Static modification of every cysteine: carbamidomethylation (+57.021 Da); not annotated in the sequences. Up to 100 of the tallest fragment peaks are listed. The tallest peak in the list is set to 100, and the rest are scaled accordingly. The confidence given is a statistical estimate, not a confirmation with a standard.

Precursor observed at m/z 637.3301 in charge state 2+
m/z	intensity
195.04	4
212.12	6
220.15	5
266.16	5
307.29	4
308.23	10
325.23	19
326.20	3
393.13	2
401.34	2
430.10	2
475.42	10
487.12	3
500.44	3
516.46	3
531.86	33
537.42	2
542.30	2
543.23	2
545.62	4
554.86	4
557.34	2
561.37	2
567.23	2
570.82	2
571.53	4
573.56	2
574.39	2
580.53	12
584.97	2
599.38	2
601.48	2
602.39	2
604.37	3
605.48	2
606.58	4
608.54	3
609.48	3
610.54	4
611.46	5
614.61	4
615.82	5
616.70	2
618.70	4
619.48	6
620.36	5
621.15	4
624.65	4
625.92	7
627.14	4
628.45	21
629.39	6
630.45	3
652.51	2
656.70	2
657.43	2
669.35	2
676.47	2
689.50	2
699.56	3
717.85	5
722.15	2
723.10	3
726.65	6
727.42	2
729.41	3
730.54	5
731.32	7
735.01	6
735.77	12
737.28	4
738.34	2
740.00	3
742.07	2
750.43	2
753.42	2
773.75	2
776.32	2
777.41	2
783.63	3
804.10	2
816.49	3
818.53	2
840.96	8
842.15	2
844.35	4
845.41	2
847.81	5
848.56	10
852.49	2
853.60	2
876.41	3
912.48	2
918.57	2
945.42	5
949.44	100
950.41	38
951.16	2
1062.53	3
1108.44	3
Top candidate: NPLPDYSQLAR (99%)
Elemental formula: C56H88N16O18 | Matched intensity: 48% | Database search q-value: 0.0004 | Observed mass: 1272.646 Da | Residues the ladder does not order: P4-D5, S7-R11
Fragment annotation:
195.04,b2-NH3
212.12,b2
307.29,b3-H2O
308.23,b3-NH3
325.23,b3
475.42,y8²⁺
531.86,y9²⁺
537.42,b5
557.34,y5-NH3
574.39,y5
580.53,y10²⁺
628.45,parent-H2O²⁺
949.44,y8
950.41,y8 iso1
1062.53,y9

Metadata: The sample was obtained from Magallana gigas. Proteins were cut into peptides with trypsin. Fragment m/z values are accurate only to about 0.5.